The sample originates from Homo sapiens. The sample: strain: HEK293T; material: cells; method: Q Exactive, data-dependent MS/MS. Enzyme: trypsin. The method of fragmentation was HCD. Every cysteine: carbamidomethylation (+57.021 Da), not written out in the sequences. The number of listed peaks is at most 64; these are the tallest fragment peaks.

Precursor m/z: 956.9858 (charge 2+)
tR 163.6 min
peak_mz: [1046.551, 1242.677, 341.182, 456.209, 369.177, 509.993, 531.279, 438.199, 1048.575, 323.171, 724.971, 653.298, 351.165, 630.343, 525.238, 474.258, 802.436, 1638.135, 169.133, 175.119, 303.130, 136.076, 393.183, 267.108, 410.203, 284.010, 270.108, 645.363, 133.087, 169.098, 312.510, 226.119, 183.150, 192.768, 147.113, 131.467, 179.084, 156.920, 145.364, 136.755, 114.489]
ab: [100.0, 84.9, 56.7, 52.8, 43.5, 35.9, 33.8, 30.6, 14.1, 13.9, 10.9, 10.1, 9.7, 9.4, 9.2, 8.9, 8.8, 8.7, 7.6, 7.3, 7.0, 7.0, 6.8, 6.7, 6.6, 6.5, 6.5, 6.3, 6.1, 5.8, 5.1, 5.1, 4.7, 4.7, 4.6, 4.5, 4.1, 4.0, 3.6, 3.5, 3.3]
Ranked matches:
1) (pyro)-QGTVSSQPVPFSALGPTEK	secure
Modifications: cyclisation to pyroglutamate on the N-terminus | Precursor error: -0.4 ppm | Explained intensity: 71% | Bonds covered: 9 of 18 | Protein: Apoptosis-stimulating of p53 protein 1 (PPP1R13B, Q96KQ4) | Protein positions: 421-439 | Observed mass: 1911.957 Da | Residues whose order the peaks leave open: Q1-T3, S6-Q7, P8-V9, P10-F11, S12-L14, P16-E18
Interpreted peaks: 147.113 (y1) | 474.258 (y4) | 531.279 (y5) | 802.436 (y8) | 1046.551 (y10) | 1242.677 (y12) | 270.108 (b3) | 369.177 (b4) | 456.209 (b5) | 351.165 (b4-H2O) | 438.199 (b5-H2O) | 525.238 (b6-H2O) | 653.298 (b7-H2O) | 341.182 (a4) | 226.119 (QP internal) | 303.130 (SSQ internal)